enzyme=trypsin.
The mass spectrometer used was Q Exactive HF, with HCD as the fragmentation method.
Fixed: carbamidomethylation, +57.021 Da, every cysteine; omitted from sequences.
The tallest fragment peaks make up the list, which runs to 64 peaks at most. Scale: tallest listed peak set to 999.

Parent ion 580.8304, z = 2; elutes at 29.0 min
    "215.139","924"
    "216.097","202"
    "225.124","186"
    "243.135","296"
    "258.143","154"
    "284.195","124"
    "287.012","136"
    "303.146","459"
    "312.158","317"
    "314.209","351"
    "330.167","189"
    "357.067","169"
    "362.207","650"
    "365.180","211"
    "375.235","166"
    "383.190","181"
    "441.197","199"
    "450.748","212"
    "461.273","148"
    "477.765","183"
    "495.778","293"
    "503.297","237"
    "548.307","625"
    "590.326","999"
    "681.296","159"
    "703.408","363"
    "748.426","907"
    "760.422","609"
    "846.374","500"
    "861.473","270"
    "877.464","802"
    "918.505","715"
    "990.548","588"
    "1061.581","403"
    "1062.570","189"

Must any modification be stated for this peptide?
Yes. Modification entry: lactylation on K5.

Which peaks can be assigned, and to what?
362.207 -> y3 | 461.273 -> y4 | 548.307 -> y5 | 748.426 -> y6 | 877.464 -> y7 | 990.548 -> y8 | 495.778 -> y8++ | 1061.581 -> y9 | 284.195 -> b3 | 258.143 -> y2-NH3

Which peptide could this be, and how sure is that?
1) VALEK(lac)SVSQK (fairly confident, 90%)

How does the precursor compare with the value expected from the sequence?
The m/z calculates to 580.8297, so the error is +1.2 ppm.